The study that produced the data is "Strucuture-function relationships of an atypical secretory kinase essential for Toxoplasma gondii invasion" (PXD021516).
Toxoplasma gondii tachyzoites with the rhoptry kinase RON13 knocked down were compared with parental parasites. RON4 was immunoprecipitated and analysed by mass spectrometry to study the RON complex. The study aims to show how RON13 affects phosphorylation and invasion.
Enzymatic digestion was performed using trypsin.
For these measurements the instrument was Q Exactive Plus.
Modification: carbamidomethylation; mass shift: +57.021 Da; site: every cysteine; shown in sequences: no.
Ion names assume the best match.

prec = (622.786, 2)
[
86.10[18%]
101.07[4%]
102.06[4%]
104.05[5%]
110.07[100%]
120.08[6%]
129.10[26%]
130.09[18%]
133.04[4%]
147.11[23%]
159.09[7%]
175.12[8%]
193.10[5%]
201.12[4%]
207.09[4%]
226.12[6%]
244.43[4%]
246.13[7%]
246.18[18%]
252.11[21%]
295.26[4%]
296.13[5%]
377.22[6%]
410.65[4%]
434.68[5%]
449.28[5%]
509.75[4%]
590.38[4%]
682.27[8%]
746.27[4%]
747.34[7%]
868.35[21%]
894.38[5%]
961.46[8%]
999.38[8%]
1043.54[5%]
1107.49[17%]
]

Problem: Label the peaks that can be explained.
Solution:
147.11  y_1
246.18  y_2
377.22  y_3
1107.49  y_9
252.11  b_2
682.27  b_6
868.35  b_7
434.68  b_7++
999.38  b_8
129.10  y_1-H2O
130.09  y_1-NH3
104.05  M immonium
110.07  H immonium
133.04  C(cam) immonium
159.09  W immonium

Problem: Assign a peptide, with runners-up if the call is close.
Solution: HNVNCGWMVK [confident, 99%]

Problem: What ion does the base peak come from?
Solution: The ion H immonium gives the peak at m/z 110.07; it corresponds to the immonium ion of histidine.